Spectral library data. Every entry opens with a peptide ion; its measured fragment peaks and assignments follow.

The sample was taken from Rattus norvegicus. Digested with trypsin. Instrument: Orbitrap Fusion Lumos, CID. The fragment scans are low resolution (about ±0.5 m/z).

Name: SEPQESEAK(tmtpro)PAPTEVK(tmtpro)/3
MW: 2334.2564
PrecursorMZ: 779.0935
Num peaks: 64
355.16 6
388.23 4
439.42 12 y5²⁺
451.37 8 y1
504.35 4
514.40 2
523.39 23 y7²⁺
524.32 2
529.00 4
537.89 20
550.37 7 y2
553.25 2 b5-H2O
571.25 4 b5
593.40 2
594.43 2
602.13 10
602.77 5
622.09 5
627.96 5
631.88 6
633.33 2
637.00 35 b9-H2O²⁺
638.04 2
645.77 79 b9²⁺
646.38 33
650.39 2
665.37 2
679.41 6 y3
694.59 2 b10²⁺
701.14 5
707.15 81 y14³⁺
707.84 7
720.57 7
721.40 2
730.03 32 b11²⁺
739.58 15 y8²⁺
747.04 3
751.36 4
758.35 37
761.29 5
770.24 2 b7-NH3
828.99 2
839.58 4 y10²⁺
840.45 4
849.43 2
858.33 4 b8
876.49 2
877.53 29 y5
878.56 8 y5+i
883.13 9 y11²⁺
893.56 3 b14²⁺
902.62 8
918.45 2
936.48 2
943.20 7 b15²⁺
947.69 4 y12²⁺
948.59 2
1044.61 3
1045.62 100 y7
1046.61 33 y7+i
1047.57 4
1290.69 15 b9
1291.66 6 b9+i
1458.75 2 b11
Reliability: near certain, 99%

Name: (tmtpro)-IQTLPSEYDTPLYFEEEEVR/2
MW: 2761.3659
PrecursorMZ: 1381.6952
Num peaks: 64
418.39 15 b1
546.42 21 b2
603.40 6
629.45 15 b3-H2O
647.42 31 b3
661.30 9 y5
688.39 4
716.47 7
732.49 13 a4
742.49 28 b4-H2O
743.43 3
759.47 7
760.50 84 b4
761.42 9 b4+i
790.39 6 y6
860.25 4
932.77 7
937.40 21 y7
979.29 14
980.14 5
1048.61 3
1073.56 18 b7
1093.21 5
1100.53 14 y8
1101.50 5 y8+i
1102.49 4
1103.16 5
1126.22 8
1127.21 4
1129.73 15
1130.74 8
1136.75 3
1138.54 3
1236.75 7 b8
1310.64 54 y10
1311.66 8 y10+i
1321.68 4
1333.89 4
1334.67 5 b9-NH3
1336.98 4
1345.62 5
1346.63 3
1350.59 6
1351.70 82 b9
1352.65 8 b9+i
1353.46 4
1363.65 7
1367.62 7
1408.78 5
1411.69 100 y11
1412.75 19 y11+i
1434.85 4 b10-H2O
1443.94 4
1452.76 20 b10
1453.75 3 b10+i
1526.64 13 y12
1662.98 8 b12
1689.79 28 y13
1690.79 4 y13+i
1818.98 4
1825.88 8 b13
1905.91 5 y15
1984.84 9 y16-H2O
1985.77 3 y16-H2O+i
Reliability: near certain, 99%

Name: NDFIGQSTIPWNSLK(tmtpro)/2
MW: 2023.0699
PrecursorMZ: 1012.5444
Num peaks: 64
377.20 1
451.34 4 y1
490.27 1
651.40 3 y3
656.49 2
675.34 2
686.28 2
722.92 1
755.49 5
756.49 1
762.41 2 b7
765.43 3 y4
768.01 2
773.40 1
806.52 1
807.45 1
811.54 1
827.42 2
832.08 28
832.96 5
844.55 2
845.48 3 b8-H2O
846.54 2 b8-H2O+i
851.05 1
865.77 1
898.15 2
907.78 2
910.83 2
912.18 1
914.52 2
923.47 3
924.38 1
930.65 2
940.49 9
941.48 9
942.47 2
948.56 2
958.48 26 b9-H2O
959.50 9
960.54 2
968.60 2
970.14 3
976.49 23 b9
977.52 3 b9+i
981.14 4
985.40 2
986.41 1
990.45 2
991.54 29
992.86 2
993.69 1
994.58 17
995.64 2
1003.52 2 precursor-H2O²⁺
1031.56 2
1047.68 3
1048.62 100 y6
1049.65 10 y6+i
1161.72 6 y7
1247.39 2
1262.81 3 y8
1349.81 5 y9
1534.83 2 y11
1573.81 2 b14
Reliability: near certain, 99%

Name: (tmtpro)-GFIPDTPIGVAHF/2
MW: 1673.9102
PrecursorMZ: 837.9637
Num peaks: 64
285.19 6 y2-H2O
303.18 17 y2
304.18 5
362.22 6 b1
374.16 14 y3
375.21 4 y3+i
481.31 5 a2
508.27 4
509.31 31 b2
510.30 10 b2+i
530.30 16 y5
531.25 9
594.37 11 a3
595.37 6
602.07 10
622.37 100 b3
623.35 53 b3+i
624.38 4
651.61 8
658.31 7
659.36 5
676.41 4
678.40 4
734.42 5
735.13 12
740.44 13 y7
741.40 17
742.01 15
752.35 5
755.82 58 b12²⁺
756.47 12
764.82 14
802.40 5
815.54 6
816.50 6 b5-H2O
820.47 14
823.46 6 y8-H2O
824.43 6
829.39 21
829.99 6
842.45 4
918.56 5
935.51 23 b6
936.49 24
937.45 4
1053.52 18 y10
1054.51 34
1055.48 6
1145.61 11 b8
1146.63 18
1167.57 6
1202.65 4 b9
1203.64 9
1301.69 10 b10
1302.71 34
1303.75 6
1372.77 13 b11
1373.77 52
1374.75 10
1514.82 6
1515.83 6
1517.78 4
1519.78 8
1520.82 7
Reliability: near certain, 99%

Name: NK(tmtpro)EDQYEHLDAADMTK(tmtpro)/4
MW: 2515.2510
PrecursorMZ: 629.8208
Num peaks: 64
276.71 6
333.23 12
338.82 3
342.25 4
388.20 4
390.82 16
396.26 3
450.29 6
451.30 70 y1
452.30 9 y1+i
461.77 3
547.30 5 b2
550.08 6
551.28 4
552.35 44 y2
553.32 7 y2+i
562.40 6
563.92 4
565.02 5
570.19 7
573.67 8
597.83 31
606.37 5
608.35 5
612.12 41 b13³⁺
613.61 4
616.48 7
617.43 3
618.41 3
621.03 84
644.37 3
646.52 3
649.89 5
651.31 3
655.83 33 b14³⁺
665.42 9 y3-H2O
666.33 3
669.07 3
674.42 17
676.41 3 b3
677.53 6
680.24 4
683.57 38 y3
689.55 100 b15³⁺
708.96 3
723.38 4
724.40 4
731.60 5 b9²⁺
780.36 9
781.31 5
787.71 3
788.74 7
789.51 4
790.59 5
791.46 4
824.55 15 b11²⁺
860.08 40 b12²⁺
860.96 5
912.12 5
917.62 85 b13²⁺
918.54 10
983.11 15 b14²⁺
1102.59 3
1103.64 3
Reliability: near certain, 99%